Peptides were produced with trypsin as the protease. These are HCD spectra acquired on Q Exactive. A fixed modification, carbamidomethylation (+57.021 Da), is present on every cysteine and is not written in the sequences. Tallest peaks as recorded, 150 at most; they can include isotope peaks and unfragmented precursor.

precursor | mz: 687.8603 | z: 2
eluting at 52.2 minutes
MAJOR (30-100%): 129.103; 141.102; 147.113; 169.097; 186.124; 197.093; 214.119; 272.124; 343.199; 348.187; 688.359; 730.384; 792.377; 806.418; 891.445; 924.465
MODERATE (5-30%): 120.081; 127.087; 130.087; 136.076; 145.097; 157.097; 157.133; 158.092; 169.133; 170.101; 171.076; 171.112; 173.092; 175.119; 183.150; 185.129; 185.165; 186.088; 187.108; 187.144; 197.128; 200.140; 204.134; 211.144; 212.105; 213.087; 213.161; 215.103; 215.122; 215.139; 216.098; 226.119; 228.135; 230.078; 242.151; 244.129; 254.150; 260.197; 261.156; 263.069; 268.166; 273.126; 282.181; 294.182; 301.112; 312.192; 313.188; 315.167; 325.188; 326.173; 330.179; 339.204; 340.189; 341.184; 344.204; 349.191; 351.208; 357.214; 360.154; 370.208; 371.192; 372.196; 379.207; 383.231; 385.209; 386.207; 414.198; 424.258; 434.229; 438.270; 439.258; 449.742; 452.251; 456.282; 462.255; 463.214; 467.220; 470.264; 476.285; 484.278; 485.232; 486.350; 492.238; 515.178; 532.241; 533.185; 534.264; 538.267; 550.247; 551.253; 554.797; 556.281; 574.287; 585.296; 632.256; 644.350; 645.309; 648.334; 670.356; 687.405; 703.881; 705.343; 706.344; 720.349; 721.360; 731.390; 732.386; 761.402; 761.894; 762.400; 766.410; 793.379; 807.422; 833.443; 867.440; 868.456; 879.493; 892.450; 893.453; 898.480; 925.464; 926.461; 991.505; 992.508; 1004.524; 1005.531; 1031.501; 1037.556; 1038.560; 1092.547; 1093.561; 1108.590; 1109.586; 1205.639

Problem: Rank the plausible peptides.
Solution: VGDVIVSGADSDIK
Match confidence: 0.99

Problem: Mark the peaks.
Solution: y1 (147.113), y2 (260.197), y4 (462.255), y7 (705.343), y8 (792.377), y9 (891.445), y10 (1004.524), b2 (157.097), b3 (272.124), b4 (371.192), b5 (484.278), y1-NH3 (130.087), y3-H2O (357.214), a2 (129.103), a3 (244.129), a4 (343.199), a5 (456.282), int(SGA) (216.098), int(VSGA) (315.167), int(GDVI) (385.209), b3 isotope (273.126), a4 isotope (344.204), b4 isotope (372.196), y7 isotope (706.344), y8 isotope (793.379), y9 isotope (892.450), y9 2nd isotope (893.453), y10 isotope (1005.531)